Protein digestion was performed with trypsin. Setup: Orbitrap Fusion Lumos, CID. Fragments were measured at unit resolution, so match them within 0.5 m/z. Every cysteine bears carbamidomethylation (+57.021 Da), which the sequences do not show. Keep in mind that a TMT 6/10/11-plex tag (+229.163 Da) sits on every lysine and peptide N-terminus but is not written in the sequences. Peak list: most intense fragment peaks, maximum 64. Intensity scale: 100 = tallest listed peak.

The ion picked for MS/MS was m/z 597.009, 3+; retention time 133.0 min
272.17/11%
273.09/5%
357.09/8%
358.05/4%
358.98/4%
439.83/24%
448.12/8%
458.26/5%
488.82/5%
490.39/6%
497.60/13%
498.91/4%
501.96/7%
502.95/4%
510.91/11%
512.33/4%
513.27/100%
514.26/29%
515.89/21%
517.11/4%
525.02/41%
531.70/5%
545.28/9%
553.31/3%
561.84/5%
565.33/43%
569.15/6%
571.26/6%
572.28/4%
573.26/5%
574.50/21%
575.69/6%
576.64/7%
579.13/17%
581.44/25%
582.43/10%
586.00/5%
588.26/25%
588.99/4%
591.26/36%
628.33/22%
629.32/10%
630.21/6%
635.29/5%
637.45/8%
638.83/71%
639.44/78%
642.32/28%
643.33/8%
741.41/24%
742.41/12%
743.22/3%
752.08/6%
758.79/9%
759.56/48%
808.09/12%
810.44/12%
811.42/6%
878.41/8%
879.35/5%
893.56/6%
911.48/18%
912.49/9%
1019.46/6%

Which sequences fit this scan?
VEIAPATHLDPQLR, 0.99

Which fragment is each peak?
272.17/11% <unknown>
273.09/5% <unknown>
357.09/8% <unknown>
358.05/4% <unknown>
358.98/4% <unknown>
439.83/24% <y7(2+)>
448.12/8% <unknown>
458.26/5% <b2>
488.82/5% <unknown>
490.39/6% <y8(2+)>
497.60/13% <unknown>
498.91/4% <unknown>
501.96/7% <unknown>
502.95/4% <unknown>
510.91/11% <unknown>
512.33/4% <unknown>
513.27/100% <y4>
514.26/29% <y4+i>
515.89/21% <b8-18(2+)>
517.11/4% <unknown>
525.02/41% <b8(2+)>
531.70/5% <unknown>
545.28/9% <unknown>
553.31/3% <b3-18>
561.84/5% <unknown>
565.33/43% <y10-18(2+)>
569.15/6% <unknown>
571.26/6% <b3>
572.28/4% <unknown>
573.26/5% <unknown>
574.50/21% <y10(2+)>
575.69/6% <unknown>
576.64/7% <unknown>
579.13/17% <unknown>
581.44/25% <b9(2+)>
582.43/10% <unknown>
586.00/5% <unknown>
588.26/25% <unknown>
588.99/4% <unknown>
591.26/36% <precursor-18(3+)>
628.33/22% <y5>
629.32/10% <y5+i>
630.21/6% <unknown>
635.29/5% <unknown>
637.45/8% <unknown>
638.83/71% <b10(2+)>
639.44/78% <unknown>
642.32/28% <b4>
643.33/8% <b4+i>
741.41/24% <y6>
742.41/12% <y6+i>
743.22/3% <unknown>
752.08/6% <unknown>
758.79/9% <unknown>
759.56/48% <unknown>
808.09/12% <b13(2+)>
810.44/12% <b6>
811.42/6% <b6+i>
878.41/8% <y7>
879.35/5% <y7+i>
893.56/6% <unknown>
911.48/18% <b7>
912.49/9% <b7+i>
1019.46/6% <unknown>

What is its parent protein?
Pyruvate carboxylase, mitochondrial (Pc, P52873), residues 275 to 288.

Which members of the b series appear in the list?
b2, b3, b4, b6, b7, b8, b9, b10 and b13.